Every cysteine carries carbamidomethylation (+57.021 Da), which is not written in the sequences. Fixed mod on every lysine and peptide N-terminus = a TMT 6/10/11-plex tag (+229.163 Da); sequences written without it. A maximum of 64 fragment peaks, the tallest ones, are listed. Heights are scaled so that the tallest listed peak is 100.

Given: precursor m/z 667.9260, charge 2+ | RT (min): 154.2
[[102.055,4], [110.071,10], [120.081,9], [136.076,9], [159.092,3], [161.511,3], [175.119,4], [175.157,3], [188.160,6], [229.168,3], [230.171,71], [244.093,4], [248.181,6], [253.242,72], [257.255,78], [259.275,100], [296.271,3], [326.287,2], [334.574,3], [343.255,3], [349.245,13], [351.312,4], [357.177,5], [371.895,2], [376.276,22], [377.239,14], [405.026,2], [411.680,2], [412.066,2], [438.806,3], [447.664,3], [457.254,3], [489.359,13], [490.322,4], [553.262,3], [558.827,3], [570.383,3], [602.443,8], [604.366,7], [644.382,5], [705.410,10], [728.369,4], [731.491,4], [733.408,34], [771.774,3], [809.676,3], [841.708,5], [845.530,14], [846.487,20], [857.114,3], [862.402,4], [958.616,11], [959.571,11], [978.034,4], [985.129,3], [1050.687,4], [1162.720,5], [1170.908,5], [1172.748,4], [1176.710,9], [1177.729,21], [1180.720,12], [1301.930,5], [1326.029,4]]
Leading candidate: FLNEIIK
Confidence in the match: 75%
Competing matches: FLNEILK (prob. 20%)
The I/L forms fit the peaks equally well.
Observed mass: 1333.837 Da
Peak assignments (first sequence):
- immonium E, 102.055
- immonium F, 120.081
- whole tag, 230.171
- a1, 349.245
- LNE internal, 357.177
- y1, 376.276
- b1, 377.239
- y2, 489.359
- b2, 490.322
- y3, 602.443
- b3, 604.366
- a4, 705.410
- y4, 731.491
- b4, 733.408
- y5, 845.530
- b5, 846.487
- y6, 958.616
- b6, 959.571

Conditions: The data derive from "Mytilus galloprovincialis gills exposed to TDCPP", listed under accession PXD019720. Species: Mytilus galloprovincialis. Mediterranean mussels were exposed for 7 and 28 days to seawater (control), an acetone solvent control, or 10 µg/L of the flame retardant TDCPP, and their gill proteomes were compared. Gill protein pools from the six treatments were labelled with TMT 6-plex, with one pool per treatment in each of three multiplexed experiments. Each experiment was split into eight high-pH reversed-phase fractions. Proteolysis was carried out with trypsin. Instrument = LTQ Orbitrap Elite.